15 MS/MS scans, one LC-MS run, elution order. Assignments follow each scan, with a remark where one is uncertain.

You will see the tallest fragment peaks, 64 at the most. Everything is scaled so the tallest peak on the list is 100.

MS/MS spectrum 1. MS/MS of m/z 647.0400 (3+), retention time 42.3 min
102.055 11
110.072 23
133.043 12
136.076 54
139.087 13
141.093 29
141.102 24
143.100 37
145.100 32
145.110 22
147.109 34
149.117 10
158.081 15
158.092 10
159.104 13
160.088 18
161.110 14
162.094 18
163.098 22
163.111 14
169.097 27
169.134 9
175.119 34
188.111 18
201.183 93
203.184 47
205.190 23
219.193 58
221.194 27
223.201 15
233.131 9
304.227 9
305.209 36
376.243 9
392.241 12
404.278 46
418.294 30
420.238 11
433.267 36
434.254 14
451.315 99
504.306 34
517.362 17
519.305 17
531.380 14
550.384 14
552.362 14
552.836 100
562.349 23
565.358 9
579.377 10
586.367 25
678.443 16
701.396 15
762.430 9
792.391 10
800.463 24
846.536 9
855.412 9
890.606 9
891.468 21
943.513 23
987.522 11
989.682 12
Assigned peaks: y_1 = 451.315; y_2 = 579.377; y_3 = 678.443; y_5 = 846.536; b_1 = 433.267; b_2 = 504.306; b_7 = 943.513; y_2-NH3 = 562.349; cleaved tag = 305.209
ID: (+304.21)-QAPIGGDFPAVQK(+304.21) at M+3
Estimated confidence: 0.99
Chemical formula: C74[13C]14H142N22[15N]2O24; Taxon: Homo sapiens; Order not fixed by the main ion series: P3-D7, P9-A10

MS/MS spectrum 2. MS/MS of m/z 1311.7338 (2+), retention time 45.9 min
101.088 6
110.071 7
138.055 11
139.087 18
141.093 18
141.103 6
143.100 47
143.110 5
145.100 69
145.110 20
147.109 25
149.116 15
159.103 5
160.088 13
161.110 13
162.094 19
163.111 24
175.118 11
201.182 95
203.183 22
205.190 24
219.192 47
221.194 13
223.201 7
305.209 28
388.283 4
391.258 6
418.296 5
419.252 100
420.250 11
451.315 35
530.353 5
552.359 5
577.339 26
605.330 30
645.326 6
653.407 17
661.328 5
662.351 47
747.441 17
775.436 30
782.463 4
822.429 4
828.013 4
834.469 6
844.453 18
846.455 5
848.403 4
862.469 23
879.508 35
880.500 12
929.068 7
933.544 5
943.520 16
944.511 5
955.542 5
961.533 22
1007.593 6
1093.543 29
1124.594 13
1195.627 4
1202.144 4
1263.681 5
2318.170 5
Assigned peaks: y_1 = 451.315; y_2 = 552.359; y_3 = 653.407; y_5 = 879.508; y_10++ = 880.500; b_1 = 419.252; b_2 = 605.330; b_3 = 662.351; b_4 = 775.436; b_5 = 862.469; b_6 = 961.533; b_7 = 1124.594; b_8 = 1195.627; b_3-NH3 = 645.326; b_5-H2O = 844.453; b_6-H2O = 943.520; b_6-NH3 = 944.511; a_1 = 391.258; a_2 = 577.339; a_4 = 747.441; a_5 = 834.469; a_6 = 933.544; cleaved tag = 305.209
ID: (+304.21)-NWGLSVYADK(+304.21)PETTK(+304.21) at M+1
Estimated confidence: 0.99
Chemical formula: C98[13C]21H189N28[15N]3O34; Taxon: Homo sapiens; Order not fixed by the main ion series: D9-K10, P11-E12

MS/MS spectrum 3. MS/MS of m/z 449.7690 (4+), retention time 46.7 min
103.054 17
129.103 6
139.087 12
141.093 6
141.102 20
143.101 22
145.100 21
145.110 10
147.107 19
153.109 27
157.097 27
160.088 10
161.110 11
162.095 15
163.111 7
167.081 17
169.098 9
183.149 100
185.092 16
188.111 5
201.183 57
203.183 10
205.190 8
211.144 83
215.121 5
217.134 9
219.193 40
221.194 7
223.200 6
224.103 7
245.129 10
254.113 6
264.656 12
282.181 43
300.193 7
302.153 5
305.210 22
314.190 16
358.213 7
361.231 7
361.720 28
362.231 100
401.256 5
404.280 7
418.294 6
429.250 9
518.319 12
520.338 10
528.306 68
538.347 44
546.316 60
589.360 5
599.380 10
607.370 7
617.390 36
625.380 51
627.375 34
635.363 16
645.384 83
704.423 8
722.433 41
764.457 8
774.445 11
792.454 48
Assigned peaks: y_2 = 538.347; y_3 = 625.380; y_4 = 722.433; y_4++ = 361.720; b_1 = 362.231; b_3 = 546.316; b_4 = 645.384; b_5 = 792.454; y_2-H2O = 520.338; y_3-H2O = 607.370; y_4-H2O = 704.423; b_3-H2O = 528.306; b_4-H2O = 627.375; b_5-H2O = 774.445; a_3 = 518.319; a_4 = 617.390; a_5 = 764.457; int(AP-CO) = 141.102; int(PS-CO) = 157.097; int(PS-H2O) = 167.081; int(AP) = 169.098; int(PL-CO) = 183.149; int(PS) = 185.092; int(PL) = 211.144; int(FP-CO) = 217.134; int(FP) = 245.129; int(PLA) = 282.181; int(FPL) = 358.213; int(FPLA) = 429.250; cleaved tag = 305.210
ID: (+304.21)-GPSVFPLAPSSK(+304.21) at M+1
Estimated confidence: 0.99
Chemical formula: C69[13C]14H135N19[15N]2O22; Order not fixed by the main ion series: P2-S3, P6-A8, S11-K12

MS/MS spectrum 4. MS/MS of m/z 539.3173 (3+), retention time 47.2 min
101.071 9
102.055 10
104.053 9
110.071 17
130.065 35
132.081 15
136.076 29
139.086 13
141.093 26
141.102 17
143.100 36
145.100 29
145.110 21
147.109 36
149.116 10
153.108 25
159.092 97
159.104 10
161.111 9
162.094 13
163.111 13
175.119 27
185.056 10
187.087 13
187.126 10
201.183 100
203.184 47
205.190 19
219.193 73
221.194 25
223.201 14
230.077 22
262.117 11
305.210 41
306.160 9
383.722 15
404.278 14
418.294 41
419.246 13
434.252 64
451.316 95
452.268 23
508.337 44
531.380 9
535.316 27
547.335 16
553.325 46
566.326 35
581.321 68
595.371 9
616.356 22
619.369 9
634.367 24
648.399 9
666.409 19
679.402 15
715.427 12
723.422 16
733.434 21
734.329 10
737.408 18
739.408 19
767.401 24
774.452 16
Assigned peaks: y_1 = 451.316; y_2 = 508.337; y_3 = 595.371; b_1 = 418.294; b_2 = 547.335; b_3 = 634.367; b_4 = 733.434; b_3-H2O = 616.356; b_4-H2O = 715.427; imm(E) = 102.055; cleaved tag = 305.210
ID: (+304.21)-IESVLSSSGK(+304.21) at M+1
Estimated confidence: 0.90
Chemical formula: C56[13C]14H123N17[15N]2O23; Taxon: Homo sapiens; Order not fixed by the main ion series: L5-S7

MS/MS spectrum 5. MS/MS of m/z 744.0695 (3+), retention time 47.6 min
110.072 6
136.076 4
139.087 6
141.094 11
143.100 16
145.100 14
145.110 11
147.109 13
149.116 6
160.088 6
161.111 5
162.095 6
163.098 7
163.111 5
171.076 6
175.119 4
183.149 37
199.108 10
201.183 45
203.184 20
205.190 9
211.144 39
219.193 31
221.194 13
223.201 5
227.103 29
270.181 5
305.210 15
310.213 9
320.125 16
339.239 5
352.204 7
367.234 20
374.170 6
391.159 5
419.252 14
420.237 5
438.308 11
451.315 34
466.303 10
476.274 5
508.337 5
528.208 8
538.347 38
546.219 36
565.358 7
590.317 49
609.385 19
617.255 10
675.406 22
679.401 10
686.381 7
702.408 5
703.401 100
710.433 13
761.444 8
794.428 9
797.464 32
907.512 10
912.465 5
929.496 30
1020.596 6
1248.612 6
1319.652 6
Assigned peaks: y_1 = 451.315; y_2 = 538.347; y_3 = 609.385; y_4 = 710.433; y_5 = 797.464; b_1 = 419.252; b_2 = 476.274; b_3 = 590.317; b_4 = 703.401; b_6 = 929.496; b_9 = 1248.612; b_10 = 1319.652; b_4-NH3 = 686.381; b_6-NH3 = 912.465; a_4 = 675.406; int(FGD) = 320.125; int(PEF) = 374.170; int(FGDA) = 391.159; int(PEFGD) = 546.219; int(PEFGDA) = 617.255; cleaved tag = 305.210
ID: (+304.21)-NGNLPEFGDAISTASK(+304.21) at M+1
Estimated confidence: 0.99
Chemical formula: C83[13C]14H157N25[15N]2O32; Taxon: Homo sapiens; Order not fixed by the main ion series: P5-E6, F7-D9

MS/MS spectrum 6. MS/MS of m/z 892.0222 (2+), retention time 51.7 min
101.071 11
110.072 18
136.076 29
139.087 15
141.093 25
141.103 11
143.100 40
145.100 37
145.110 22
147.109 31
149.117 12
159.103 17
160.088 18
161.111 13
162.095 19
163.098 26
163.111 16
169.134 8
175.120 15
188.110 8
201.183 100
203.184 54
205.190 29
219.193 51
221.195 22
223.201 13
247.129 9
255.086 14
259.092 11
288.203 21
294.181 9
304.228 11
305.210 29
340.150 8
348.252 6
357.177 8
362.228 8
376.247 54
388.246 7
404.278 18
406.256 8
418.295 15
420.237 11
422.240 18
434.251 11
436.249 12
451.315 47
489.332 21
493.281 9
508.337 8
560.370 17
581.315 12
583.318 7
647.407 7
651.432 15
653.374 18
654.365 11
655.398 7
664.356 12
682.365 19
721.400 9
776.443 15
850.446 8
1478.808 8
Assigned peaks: y_1 = 451.315; y_3 = 651.432; b_1 = 376.247; b_2 = 489.332; b_3 = 560.370; b_4 = 647.407; b_5 = 776.443; a_1 = 348.252; imm(Q) = 101.071; cleaved tag = 305.210
ID: (+304.21)-ALASQ(+0.98)LQDSLK(+304.21)
Estimated confidence: 0.95
Chemical formula: C64[13C]14H135N19[15N]2O25; Taxon: Homo sapiens; Order not fixed by the main ion series: L6-D8, S9-L10

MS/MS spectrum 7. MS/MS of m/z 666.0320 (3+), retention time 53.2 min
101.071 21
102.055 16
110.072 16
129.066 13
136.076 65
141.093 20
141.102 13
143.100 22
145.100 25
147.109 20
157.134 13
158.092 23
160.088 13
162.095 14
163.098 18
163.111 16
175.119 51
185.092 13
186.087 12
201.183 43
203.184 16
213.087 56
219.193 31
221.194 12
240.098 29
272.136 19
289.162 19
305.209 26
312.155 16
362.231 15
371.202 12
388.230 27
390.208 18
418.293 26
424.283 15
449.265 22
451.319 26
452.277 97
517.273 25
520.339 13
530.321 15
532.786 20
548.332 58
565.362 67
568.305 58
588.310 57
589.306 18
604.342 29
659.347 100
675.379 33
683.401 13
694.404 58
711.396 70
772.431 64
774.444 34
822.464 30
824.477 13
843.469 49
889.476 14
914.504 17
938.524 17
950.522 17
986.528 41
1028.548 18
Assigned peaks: y_1 = 175.119; y_3 = 289.162; y_4 = 390.208; y_6 = 604.342; y_7 = 675.379; y_8 = 774.444; y_9 = 889.476; y_10 = 986.528; b_1 = 362.231; b_2 = 449.265; b_3 = 548.332; b_4 = 711.396; b_5 = 824.477; b_7 = 938.524; y_1-NH3 = 158.092; y_3-NH3 = 272.136; b_3-H2O = 530.321; a_3 = 520.339; a_4 = 683.401; int(GGA) = 186.087; int(PDV) = 312.155; imm(Y) = 136.076; cleaved tag = 305.209
ID: (+304.21)-GSVYIGGAPDVATLTGGR at M+1
Estimated confidence: 0.99
Chemical formula: C80[13C]7H143N24[15N]O28; Taxon: Homo sapiens; Order not fixed by the main ion series: T13-L14

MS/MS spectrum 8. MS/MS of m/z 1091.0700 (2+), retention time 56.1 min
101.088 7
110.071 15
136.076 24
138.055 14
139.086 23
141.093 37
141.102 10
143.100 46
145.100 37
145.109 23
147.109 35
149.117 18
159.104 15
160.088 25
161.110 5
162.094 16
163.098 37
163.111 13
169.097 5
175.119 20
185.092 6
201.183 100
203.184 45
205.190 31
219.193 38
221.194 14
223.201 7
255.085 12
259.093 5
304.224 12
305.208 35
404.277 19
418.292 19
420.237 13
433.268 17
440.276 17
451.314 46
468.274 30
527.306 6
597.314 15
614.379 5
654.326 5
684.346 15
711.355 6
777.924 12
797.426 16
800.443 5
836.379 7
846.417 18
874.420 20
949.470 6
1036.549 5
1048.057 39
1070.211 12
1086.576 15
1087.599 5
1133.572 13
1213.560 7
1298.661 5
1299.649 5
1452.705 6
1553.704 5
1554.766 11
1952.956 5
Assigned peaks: y_1 = 451.314; b_1 = 468.274; b_2 = 597.314; b_4 = 711.355; b_5 = 874.420; a_1 = 440.276; a_5 = 846.417; imm(Y) = 136.076; cleaved tag = 305.208
ID: (+304.21)-YEGGYPALTEVMN(+0.98)K(+304.21)
Estimated confidence: 0.45
Alternative assignments: (+304.21)-YEGGYPALTEVMNK(+304.21) at M+1 (prob. 0.05)
Either deamidation, or the instrument picked a heavier isotope.

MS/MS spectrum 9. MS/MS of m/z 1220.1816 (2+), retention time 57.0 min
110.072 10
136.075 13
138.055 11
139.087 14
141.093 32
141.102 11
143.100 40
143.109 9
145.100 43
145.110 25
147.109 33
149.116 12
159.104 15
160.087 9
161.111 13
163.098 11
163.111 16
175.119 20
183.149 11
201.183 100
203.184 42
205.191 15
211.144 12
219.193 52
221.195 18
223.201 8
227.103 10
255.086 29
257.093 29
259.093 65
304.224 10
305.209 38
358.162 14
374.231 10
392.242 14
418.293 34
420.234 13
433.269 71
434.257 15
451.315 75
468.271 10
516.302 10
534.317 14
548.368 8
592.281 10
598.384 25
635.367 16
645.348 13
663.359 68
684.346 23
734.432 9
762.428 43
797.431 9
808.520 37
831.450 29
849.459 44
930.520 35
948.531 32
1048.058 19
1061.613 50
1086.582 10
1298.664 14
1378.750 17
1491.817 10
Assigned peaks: y_1 = 451.315; y_2 = 598.384; y_4 = 808.520; y_10 = 1378.750; y_11 = 1491.817; b_1 = 433.269; b_2 = 534.317; b_3 = 663.359; b_4 = 762.428; b_5 = 849.459; b_6 = 948.531; b_7 = 1061.613; b_2-H2O = 516.302; b_3-H2O = 645.348; b_5-H2O = 831.450; b_6-H2O = 930.520; a_3 = 635.367; a_4 = 734.432; cleaved tag = 305.209
ID: (+304.21)-QTQ(+0.98)VSVLPEGGETPLFK(+304.21)
Estimated confidence: 0.95
Chemical formula: C96[13C]14H179N25[15N]2O34; Order not fixed by the main ion series: P8-T13, P14-L15

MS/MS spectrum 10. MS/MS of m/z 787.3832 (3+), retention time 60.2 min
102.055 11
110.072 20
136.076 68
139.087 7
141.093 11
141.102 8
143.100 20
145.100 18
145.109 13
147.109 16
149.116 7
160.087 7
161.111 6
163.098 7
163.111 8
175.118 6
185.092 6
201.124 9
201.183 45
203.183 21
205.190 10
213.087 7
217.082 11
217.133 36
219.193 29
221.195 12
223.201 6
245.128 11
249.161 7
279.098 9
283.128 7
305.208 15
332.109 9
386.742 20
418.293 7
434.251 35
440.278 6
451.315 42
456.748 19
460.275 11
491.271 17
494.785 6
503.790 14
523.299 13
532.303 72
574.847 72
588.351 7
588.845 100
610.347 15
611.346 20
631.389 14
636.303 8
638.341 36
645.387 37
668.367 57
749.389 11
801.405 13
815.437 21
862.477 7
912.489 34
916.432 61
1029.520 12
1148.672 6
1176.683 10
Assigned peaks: y_1 = 451.315; y_2 = 611.346; y_3 = 668.367; y_4 = 815.437; y_5 = 912.489; y_5++ = 456.748; b_1 = 434.251; b_2 = 491.271; b_3 = 638.341; b_4 = 801.405; b_5 = 916.432; b_6 = 1029.520; a_3 = 610.347; int(SED) = 332.109; imm(E) = 102.055; imm(Y) = 136.076
ID: (+304.21)-EGFYDLSSEDPFGC(+57.02)K(+304.21) at M+1
Estimated confidence: 0.99
Chemical formula: C91[13C]14H155N23[15N]2O34S; Taxon: Homo sapiens; Order not fixed by the main ion series: S7-D10

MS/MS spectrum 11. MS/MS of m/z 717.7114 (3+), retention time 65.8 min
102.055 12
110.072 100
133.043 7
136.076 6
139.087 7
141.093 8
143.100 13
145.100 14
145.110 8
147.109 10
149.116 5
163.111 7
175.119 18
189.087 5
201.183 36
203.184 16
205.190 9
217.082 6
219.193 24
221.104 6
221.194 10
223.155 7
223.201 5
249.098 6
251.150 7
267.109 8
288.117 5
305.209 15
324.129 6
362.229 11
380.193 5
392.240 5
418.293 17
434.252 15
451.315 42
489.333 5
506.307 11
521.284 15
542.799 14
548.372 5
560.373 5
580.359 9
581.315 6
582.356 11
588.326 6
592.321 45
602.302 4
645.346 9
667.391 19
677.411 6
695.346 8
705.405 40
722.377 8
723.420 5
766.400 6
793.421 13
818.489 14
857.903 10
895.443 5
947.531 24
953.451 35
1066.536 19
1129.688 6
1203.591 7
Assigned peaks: y_1 = 175.119; y_4 = 506.307; y_6 = 722.377; y_7 = 793.421; y_8 = 953.451; y_9 = 1066.536; y_10 = 1203.591; y_10++ = 602.302; b_1 = 392.240; b_2 = 521.284; b_3 = 592.321; b_4 = 705.405; b_5 = 818.489; b_6 = 947.531; b_7++ = 542.799; a_4 = 677.411; int(SE-CO) = 189.087; int(SE) = 217.082; int(HL-CO) = 223.155; int(EH-H2O) = 249.098; int(HL) = 251.150; int(EH) = 267.109; int(ASE) = 288.117; int(IEH) = 380.193; imm(E) = 102.055; imm(H) = 110.072; imm(C(cam)) = 133.043; cleaved tag = 305.209
ID: (+304.21)-SEAIIEHLC(+57.02)ASEFALR at M+1
Estimated confidence: 0.99
Chemical formula: C87[13C]7H152N25[15N]O29S; Taxon: Homo sapiens; Order not fixed by the main ion series: S11-E12, F13-L15

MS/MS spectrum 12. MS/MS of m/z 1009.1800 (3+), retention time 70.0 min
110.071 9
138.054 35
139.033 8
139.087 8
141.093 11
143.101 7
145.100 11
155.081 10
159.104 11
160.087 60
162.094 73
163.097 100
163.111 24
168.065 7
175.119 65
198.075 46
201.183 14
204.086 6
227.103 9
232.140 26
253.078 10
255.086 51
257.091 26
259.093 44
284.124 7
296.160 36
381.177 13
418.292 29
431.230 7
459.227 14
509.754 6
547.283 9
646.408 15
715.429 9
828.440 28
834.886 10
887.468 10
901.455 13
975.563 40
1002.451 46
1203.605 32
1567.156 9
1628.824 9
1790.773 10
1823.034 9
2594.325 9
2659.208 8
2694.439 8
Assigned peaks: y_1 = 175.119; y_2 = 232.140; y_5 = 547.283; y_9 = 1002.451; y_16++ = 834.886; b_1 = 418.292; b_3 = 646.408; b_6 = 975.563; b_4-H2O = 715.429; int(PGE) = 284.124; int(EPPG) = 381.177
ID: (+304.21)-LLDSLEPPGEPGPSTNIPENDTVDGR at M+2
Estimated confidence: 0.90
Chemical formula: C122[13C]7H207N34[15N]O48; Taxon: Homo sapiens; Order not fixed by the main ion series: L2-D3, S4-E6, P7-E10, P11-I17, P18-D21, T22-D24

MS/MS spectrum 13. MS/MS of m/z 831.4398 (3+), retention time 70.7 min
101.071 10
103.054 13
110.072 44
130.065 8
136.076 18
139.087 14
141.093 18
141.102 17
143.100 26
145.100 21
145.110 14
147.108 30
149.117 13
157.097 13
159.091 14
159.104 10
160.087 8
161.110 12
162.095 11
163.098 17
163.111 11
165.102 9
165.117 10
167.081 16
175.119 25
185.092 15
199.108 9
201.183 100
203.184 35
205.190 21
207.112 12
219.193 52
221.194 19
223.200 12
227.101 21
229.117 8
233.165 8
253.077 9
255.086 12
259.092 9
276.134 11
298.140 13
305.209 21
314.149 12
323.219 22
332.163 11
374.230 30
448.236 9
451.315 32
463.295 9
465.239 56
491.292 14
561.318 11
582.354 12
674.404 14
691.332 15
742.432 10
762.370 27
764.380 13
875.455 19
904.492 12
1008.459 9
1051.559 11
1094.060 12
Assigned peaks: y_1 = 175.119; y_3 = 448.236; y_4 = 561.318; y_5 = 674.404; y_7 = 904.492; y_8 = 1051.559; y_9++ = 742.432; b_1 = 491.292; b_6 = 1008.459; a_1 = 463.295; imm(W) = 159.091
ID: (+304.21)-WGTDEDK(+304.21)FTEILC(+57.02)LR at M+1
Estimated confidence: 0.90
Chemical formula: C97[13C]14H175N27[15N]2O33S; Taxon: Homo sapiens; Order not fixed by the main ion series: G2-D6, T9-E10, C13-L14

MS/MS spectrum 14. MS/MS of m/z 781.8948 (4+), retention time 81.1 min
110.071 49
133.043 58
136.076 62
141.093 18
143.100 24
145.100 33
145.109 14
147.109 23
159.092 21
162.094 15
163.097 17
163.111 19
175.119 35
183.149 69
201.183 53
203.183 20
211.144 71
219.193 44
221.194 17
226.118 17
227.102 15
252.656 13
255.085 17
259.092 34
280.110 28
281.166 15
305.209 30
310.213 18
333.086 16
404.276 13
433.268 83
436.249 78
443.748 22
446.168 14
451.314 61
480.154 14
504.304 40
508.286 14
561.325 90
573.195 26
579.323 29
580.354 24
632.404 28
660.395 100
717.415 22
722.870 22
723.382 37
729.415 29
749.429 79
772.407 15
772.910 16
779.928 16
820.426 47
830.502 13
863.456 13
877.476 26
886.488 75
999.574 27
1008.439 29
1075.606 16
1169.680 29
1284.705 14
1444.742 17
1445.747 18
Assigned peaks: y_1 = 175.119; y_4 = 508.286; y_5 = 579.323; y_7 = 749.429; y_8 = 886.488; y_8++ = 443.748; y_9 = 999.574; y_11 = 1169.680; y_12 = 1284.705; y_13 = 1444.742; y_13++ = 722.870; y_14++ = 772.407; y_16++ = 877.476; b_1 = 433.268; b_2 = 504.304; b_3 = 561.325; b_4 = 660.395; b_5 = 820.426; a_4 = 632.404; int(PL-CO) = 183.149; int(PL) = 211.144; int(PLV) = 310.213; int(C(+57.02)N(+0.98)G) = 333.086; int(C(+57.02)N(+0.98)GL) = 446.168; int(C(+57.02)FGD) = 480.154; imm(H) = 110.071; imm(C(cam)) = 133.043; cleaved tag = 305.209; y_14++ isotope = 772.910; y_13 isotope = 1445.747
ID: (+304.21)-QAGVC(+57.02)FGDSGSPLVC(+57.02)N(+0.98)GLIHGIASFVR at M+1
Estimated confidence: 0.90
Chemical formula: C129[13C]7H215N38[15N]O41S2; Taxon: Homo sapiens; Order not fixed by the main ion series: F6-S11, P12-L13, G17-L18, G21-I22, S24-V26

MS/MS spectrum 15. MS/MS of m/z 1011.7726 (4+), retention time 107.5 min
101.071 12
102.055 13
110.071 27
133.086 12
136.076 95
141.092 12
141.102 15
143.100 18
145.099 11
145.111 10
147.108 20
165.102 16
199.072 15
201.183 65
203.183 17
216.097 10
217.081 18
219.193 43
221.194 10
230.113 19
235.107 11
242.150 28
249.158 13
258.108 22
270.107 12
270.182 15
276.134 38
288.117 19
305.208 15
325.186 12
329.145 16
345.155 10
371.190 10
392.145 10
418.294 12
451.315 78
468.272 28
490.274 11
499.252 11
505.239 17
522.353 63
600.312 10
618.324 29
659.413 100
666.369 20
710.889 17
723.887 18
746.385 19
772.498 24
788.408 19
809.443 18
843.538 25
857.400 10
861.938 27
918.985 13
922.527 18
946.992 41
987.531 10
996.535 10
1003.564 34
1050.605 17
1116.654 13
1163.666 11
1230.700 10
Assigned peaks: y_1 = 451.315; y_2 = 522.353; y_3 = 659.413; y_4 = 772.498; y_5 = 843.538; y_6 = 1003.564; y_7 = 1116.654; y_8 = 1230.700; y_9++ = 666.369; y_10++ = 723.887; y_11++ = 788.408; y_12++ = 861.938; y_14++ = 946.992; y_15++ = 996.535; y_15-H2O++ = 987.531; int(DT-H2O) = 199.072; int(TN) = 216.097; int(DT) = 217.081; int(QE-CO) = 230.113; int(AY) = 235.107; int(LQ) = 242.150; int(QE) = 258.108; int(LVG) = 270.182; int(QEA) = 329.145; int(LQE) = 371.190; int(FED) = 392.145; imm(Q) = 101.071; imm(E) = 102.055; imm(H) = 110.071; imm(Y) = 136.076
ID: (+304.21)-QSSAVMALQEAREAYLVGLFEDTNLC(+57.02)AIHAK(+304.21)
Estimated confidence: 0.90
Chemical formula: C163[13C]14H287N47[15N]2O54S2; Taxon: Homo sapiens; Order not fixed by the main ion series: Q1-L16, G18-L19

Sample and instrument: Source species: Homo sapiens. Experimental condition: material: uterosacral ligament connective tissue. Enzymatic digestion was performed using trypsin. Measured on Q Exactive.